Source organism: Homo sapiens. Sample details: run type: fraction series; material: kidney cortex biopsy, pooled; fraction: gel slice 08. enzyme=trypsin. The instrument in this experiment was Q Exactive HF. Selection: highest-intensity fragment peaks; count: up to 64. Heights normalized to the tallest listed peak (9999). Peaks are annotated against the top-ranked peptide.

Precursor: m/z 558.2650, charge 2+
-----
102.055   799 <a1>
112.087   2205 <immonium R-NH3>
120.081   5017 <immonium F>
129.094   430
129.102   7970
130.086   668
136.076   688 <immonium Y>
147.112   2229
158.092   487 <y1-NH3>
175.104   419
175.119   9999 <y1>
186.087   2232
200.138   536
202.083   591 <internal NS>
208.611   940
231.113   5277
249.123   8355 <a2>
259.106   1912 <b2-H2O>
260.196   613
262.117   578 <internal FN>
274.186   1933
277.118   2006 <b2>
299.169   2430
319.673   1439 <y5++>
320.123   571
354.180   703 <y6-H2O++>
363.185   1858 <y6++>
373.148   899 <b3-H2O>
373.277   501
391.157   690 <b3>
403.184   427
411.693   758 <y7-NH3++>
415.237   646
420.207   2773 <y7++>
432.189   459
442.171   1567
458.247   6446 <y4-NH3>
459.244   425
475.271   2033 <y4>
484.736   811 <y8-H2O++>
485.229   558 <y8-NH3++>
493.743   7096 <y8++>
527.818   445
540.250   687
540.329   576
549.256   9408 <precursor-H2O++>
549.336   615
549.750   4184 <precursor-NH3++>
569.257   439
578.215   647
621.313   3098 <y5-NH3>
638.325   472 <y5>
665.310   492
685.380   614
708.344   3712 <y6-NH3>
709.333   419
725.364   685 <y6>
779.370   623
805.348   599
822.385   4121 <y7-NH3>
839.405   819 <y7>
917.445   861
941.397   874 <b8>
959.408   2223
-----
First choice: EFNSYGSRR 0.99
PTMs: none; Intensity explained: 69%; Bonds covered: 6 of 8; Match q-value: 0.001; Protein: Cytoplasmic aconitate hydratase (ACO1, P21399); Protein positions: 705-713; Protein's organism: Homo sapiens; Precursor neutral mass: 1114.515 Da